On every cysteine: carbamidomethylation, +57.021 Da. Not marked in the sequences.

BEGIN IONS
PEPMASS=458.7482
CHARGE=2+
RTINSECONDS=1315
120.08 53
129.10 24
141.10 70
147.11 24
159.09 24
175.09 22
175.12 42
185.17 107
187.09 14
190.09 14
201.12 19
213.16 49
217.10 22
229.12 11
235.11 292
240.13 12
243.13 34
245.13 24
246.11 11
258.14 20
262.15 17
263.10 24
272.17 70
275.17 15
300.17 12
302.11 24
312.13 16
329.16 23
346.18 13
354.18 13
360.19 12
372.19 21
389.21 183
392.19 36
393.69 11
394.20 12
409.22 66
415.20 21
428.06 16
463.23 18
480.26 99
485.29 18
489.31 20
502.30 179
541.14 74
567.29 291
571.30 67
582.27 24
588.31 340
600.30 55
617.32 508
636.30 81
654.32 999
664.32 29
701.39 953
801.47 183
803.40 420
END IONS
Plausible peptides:
* IWDIGGQK	almost certain
Elemental formula: C42H65N11O12
Calculated mass: 915.4814 Da
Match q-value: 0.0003
Measured neutral mass: 915.482 Da
What each peak is: 129.10 (y1-H2O), 147.11 (y1), 159.09 (imm. W), 258.14 (y2-NH3), 272.17 (a2), 275.17 (y2), 300.17 (b2), 372.19 (y4-NH3), 389.21 (y4), 393.69 (y7-NH3^2+), 415.20 (b3), 502.30 (y5), 567.29 (b5-H2O), 600.30 (y6-NH3), 617.32 (y6), 803.40 (y7)

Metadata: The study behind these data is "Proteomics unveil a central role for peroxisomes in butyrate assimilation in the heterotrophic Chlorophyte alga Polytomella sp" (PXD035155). In terms of species, the sample is from Polytomella sp. SAG 198.80. The sample: strain: SAG 198.80; material: cells; medium: HBP medium with butyrate (1 gC/L); time: exponential growth phase. The sample was digested using trypsin. Acquired on Q Exactive HF.